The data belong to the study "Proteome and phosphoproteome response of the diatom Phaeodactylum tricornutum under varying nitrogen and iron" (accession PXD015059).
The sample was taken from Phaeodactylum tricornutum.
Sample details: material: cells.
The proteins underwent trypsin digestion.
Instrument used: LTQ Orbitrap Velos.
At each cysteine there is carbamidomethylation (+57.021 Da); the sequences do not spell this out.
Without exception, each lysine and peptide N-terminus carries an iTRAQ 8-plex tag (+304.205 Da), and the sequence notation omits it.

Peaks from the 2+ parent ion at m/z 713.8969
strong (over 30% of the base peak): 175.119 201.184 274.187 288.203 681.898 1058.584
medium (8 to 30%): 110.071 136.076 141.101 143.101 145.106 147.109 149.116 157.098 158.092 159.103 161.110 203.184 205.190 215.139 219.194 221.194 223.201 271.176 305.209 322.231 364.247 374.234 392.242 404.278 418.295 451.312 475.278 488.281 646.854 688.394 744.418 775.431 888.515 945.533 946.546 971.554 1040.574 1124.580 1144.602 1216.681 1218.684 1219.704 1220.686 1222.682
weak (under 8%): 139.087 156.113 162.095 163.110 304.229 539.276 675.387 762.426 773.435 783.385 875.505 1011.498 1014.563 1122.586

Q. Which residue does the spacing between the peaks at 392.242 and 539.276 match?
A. gap=147.034; residue=methionine (M) with oxidation; residue mass=147.035

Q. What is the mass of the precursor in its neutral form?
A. 1425.779 Da. Working: subtract the proton mass 1.00728 from the m/z, then multiply by 2.

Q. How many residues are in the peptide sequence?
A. 10 residues in total.

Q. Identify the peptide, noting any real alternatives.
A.
#1 SM[Oxidation]LSSIAELR (prob. 99%)

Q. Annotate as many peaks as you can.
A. [(175.119, "y1"), (288.203, "y2"), (681.898, "prec-CH4SO++"), (775.431, "y7"), (392.242, "b1"), (688.394, "y6"), (888.515, "y8"), (971.554, "y9-CH4SO"), (271.176, "y2-NH3"), (158.092, "y1-NH3"), (946.546, "b7-CH4SO"), (364.247, "a1"), (488.281, "y4"), (475.278, "b2-CH4SO"), (762.426, "b5-CH4SO"), (539.276, "b2")]

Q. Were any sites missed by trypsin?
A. Count: 0.